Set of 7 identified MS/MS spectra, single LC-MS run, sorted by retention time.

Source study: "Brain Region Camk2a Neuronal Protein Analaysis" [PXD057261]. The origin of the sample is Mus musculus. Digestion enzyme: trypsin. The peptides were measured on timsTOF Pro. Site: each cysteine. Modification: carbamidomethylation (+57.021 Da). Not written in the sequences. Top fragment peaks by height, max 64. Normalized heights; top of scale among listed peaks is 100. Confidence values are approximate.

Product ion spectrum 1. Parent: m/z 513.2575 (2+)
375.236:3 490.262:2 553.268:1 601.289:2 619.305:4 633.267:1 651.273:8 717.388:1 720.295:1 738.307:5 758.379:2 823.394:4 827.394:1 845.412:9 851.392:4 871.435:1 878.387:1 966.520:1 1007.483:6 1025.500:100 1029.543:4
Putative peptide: YSREDSIR (confident)
Chemical formula: C42H68N14O16
Residues the ladder does not order: Y1-R3
Peak labels:
375.24  y3
490.26  y4
601.29  y5-H2O
619.31  y5
633.27  b5-H2O
651.27  b5
720.30  b6-H2O
738.31  b6
758.38  y6-NH3
823.39  a7
845.41  y7-NH3
851.39  b7
1025.50  prec

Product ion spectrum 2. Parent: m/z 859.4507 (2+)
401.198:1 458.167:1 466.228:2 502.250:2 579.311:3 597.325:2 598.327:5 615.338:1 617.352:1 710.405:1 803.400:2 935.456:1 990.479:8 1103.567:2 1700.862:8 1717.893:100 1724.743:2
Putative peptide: ESIATLLGCNANAQKK (probable)
Chemical formula: C71H124N22O25S
Residues the ladder does not order: E1-A4, G8-K16
Peak labels:
401.20  b4
502.25  b5
597.33  b6-H2O
615.34  b6
710.41  b7-H2O
990.48  y9
1103.57  y10
1717.89  prec

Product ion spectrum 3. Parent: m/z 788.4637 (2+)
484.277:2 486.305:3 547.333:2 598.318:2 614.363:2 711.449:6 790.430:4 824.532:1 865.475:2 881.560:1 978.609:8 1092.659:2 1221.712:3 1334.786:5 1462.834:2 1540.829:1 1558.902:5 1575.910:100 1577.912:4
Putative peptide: LQLENPGLPKPLTR (confident)
Chemical formula: C71H122N20O20
Residues the ladder does not order: P9-K10, P11-R14
Peak labels:
484.28  b4
486.31  y4
598.32  b5
711.45  y6
824.53  y7
865.48  b8
881.56  y8
978.61  y9
1092.66  y10
1221.71  y11
1334.79  y12
1462.83  y13

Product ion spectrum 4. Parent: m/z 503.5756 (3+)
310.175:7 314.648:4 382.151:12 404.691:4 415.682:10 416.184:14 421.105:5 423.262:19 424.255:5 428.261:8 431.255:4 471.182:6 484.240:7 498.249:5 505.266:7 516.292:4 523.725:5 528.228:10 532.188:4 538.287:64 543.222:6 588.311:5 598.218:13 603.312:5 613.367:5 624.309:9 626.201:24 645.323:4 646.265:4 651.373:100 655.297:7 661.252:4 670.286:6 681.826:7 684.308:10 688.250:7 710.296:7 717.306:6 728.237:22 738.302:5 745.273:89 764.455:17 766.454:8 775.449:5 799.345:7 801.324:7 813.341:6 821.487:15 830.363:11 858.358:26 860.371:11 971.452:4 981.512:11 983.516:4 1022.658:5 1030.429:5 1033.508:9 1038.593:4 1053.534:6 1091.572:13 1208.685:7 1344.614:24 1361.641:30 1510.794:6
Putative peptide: FDHQCGLLDIYK (confident)
Chemical formula: C68H101N17O20S
Residues the ladder does not order: D2-Q4, Y11-K12
Peak labels:
310.18  y2
382.15  b3-H2O
423.26  y3
505.27  int(LDIY)
528.23  b4
538.29  y4
651.37  y5
688.25  b5
728.24  b6-NH3
745.27  b6
764.46  y6
821.49  y7
830.36  a7
858.36  b7
971.45  b8
981.51  y8
1091.57  y9-H2O
1344.61  b11-H2O
1361.64  y11

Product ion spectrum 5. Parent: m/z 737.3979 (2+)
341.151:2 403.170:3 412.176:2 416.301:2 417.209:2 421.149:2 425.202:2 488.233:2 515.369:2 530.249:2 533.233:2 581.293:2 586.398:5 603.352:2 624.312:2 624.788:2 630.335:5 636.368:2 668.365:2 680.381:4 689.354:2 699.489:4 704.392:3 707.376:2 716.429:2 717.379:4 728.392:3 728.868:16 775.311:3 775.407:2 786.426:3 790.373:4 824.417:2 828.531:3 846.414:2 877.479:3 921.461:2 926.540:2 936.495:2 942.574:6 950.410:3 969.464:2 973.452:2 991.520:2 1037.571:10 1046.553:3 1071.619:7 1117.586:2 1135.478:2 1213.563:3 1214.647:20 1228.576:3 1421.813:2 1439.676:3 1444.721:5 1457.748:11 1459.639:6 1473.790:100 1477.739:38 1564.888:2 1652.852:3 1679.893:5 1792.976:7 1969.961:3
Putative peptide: DSSLENEIAVLKR (probable)
Chemical formula: C62H108N18O23
Residues the ladder does not order: D1-S2, S3-L4, L11-R13
Peak labels:
416.30  y3
515.37  y4
586.40  y5
636.37  y11^2
699.49  y6
728.39  prec-H2O^2
775.31  b7
828.53  y7
942.57  y8
1071.62  y9
1473.79  prec

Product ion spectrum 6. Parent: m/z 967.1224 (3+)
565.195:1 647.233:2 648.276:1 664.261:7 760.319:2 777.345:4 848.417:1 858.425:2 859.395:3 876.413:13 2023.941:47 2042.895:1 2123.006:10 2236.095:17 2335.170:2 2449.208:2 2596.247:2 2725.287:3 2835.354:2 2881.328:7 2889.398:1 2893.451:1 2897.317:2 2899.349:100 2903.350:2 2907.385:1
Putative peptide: SSEM(ox)NVLVPQDDDYREFPIPEQFK (probable)
Chemical formula: C128H191N31O44S
Residues the ladder does not order: P9-K24
Peak labels:
565.20  b5
647.23  b6-NH3
664.26  b6
760.32  b7-NH3
777.35  b7
848.42  a8
859.40  b8-NH3
876.41  b8
2023.94  y16
2123.01  y17
2236.10  y18
2335.17  y19
2449.21  y20
2596.25  y21
2725.29  y22
2899.35  prec

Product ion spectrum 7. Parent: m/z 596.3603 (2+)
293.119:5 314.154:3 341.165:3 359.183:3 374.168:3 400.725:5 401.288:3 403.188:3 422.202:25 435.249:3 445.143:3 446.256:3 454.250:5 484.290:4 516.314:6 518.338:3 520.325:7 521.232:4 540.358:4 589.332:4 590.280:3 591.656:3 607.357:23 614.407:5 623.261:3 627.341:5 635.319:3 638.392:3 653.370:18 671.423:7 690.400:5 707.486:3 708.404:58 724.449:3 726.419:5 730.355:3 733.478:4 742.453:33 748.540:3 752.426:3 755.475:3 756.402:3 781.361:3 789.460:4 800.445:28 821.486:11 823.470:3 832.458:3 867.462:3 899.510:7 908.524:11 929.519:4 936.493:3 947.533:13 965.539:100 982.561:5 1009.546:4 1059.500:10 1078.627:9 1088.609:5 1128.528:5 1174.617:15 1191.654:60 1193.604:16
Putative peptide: LLGSLTSVFVR (confident)
Chemical formula: C55H94N14O15
Residues the ladder does not order: V8-R11
Peak labels:
520.33  y4
607.36  y5
690.40  y6-H2O
708.40  y6
821.49  y7
908.52  y8
947.53  y9-H2O
965.54  y9
1078.63  y10